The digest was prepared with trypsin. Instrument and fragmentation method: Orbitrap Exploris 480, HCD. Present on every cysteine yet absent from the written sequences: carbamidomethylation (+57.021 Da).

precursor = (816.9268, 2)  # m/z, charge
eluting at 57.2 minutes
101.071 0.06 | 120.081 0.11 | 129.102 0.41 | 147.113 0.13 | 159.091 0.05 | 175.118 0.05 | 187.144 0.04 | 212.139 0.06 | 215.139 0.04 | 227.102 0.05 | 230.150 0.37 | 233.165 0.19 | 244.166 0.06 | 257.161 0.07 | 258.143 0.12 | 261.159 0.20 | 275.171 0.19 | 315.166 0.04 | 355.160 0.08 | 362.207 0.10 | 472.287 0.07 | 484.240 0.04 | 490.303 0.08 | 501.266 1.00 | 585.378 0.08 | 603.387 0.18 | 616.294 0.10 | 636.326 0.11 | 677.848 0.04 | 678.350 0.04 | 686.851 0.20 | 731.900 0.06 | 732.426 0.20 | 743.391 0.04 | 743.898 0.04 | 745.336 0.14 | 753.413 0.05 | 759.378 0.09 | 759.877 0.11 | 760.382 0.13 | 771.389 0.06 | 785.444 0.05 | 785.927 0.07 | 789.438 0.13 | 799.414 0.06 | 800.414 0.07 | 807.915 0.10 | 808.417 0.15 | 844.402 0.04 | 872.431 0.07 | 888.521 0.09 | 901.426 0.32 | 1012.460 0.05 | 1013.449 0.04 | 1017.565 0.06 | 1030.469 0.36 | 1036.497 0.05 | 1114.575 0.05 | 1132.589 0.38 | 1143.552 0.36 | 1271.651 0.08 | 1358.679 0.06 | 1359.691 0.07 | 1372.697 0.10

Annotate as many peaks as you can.
y1+ 147.11; y2+ 275.17; y4+ 501.27; y5+ 616.29; y6+ 745.34; y7+ 844.40; y8+ 901.43; y9+ 1030.47; y10+ 1143.55; y11+ 1271.65; y11++ 636.33; y12+ 1372.70; y12++ 686.85; y13++ 743.39; b2+ 261.16; b3+ 362.21; b4+ 490.30; b5+ 603.39; b6+ 732.43; b8+ 888.52; b9+ 1017.57; b10+ 1132.59; b12+ 1358.68; y1-H2O+ 129.10; y2-H2O+ 257.16; y2-NH3+ 258.14; y4-NH3+ 484.24; y9-H2O+ 1012.46; y9-NH3+ 1013.45; y12-H2O++ 677.85; b4-H2O+ 472.29; b5-H2O+ 585.38; b10-H2O+ 1114.58; a2+ 233.17; parent-H2O++ 807.92; parent-NH3++ 808.42; int(LT-CO) 187.14; int(TK-H2O) 212.14; int(LT) 215.14; int(PE) 227.10; int(TK) 230.15; int(PEQ) 355.16; imm Q 101.07; imm F 120.08; y12-H2O++ iso1 678.35; y13++ iso1 743.90; b12+ iso1 1359.69

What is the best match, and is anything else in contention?
1. FLTKLEGVEDPEQK	0.99

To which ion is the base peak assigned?
The m/z 501.266 peak is y4+, meaning the last 4 residues (PEQK), charge 1+.

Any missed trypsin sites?
Yes: after K4 (1 in all).

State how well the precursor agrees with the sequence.
The theoretical value, m/z 816.9276, yields a relative error of -1.0 ppm.